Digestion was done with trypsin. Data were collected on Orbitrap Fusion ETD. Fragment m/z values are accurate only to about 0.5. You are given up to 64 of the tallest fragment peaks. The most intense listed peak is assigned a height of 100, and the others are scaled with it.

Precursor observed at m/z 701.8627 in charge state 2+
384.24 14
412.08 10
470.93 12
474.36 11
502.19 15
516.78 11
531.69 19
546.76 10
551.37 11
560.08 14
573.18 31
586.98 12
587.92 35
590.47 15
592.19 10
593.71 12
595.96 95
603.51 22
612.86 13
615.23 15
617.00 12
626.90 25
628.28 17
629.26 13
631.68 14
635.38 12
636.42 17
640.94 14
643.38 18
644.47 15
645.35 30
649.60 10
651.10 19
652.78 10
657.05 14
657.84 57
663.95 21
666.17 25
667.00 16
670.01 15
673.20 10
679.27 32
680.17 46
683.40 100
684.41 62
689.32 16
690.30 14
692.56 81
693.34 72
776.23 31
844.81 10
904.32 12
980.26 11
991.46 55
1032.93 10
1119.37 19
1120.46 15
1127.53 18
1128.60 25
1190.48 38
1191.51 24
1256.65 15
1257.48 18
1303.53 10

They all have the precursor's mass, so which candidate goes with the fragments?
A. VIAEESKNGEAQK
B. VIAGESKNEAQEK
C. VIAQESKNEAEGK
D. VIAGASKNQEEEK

Choose D, VIAGASKNQEEEK. Matching the b and y ions to the spectrum gives 9 for A, 10 for B, 11 for C and 15 for D.

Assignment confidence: high
Peak labels:
384.24  a5
412.08  b5
531.69  y9++
595.96  y11++
692.56  precursor-H2O++
776.23  y6
904.32  y7
991.46  y8
1119.37  y10
1120.46  y10 13C
1127.53  b11
1190.48  y11
1191.51  y11 13C
1256.65  b12
1303.53  y12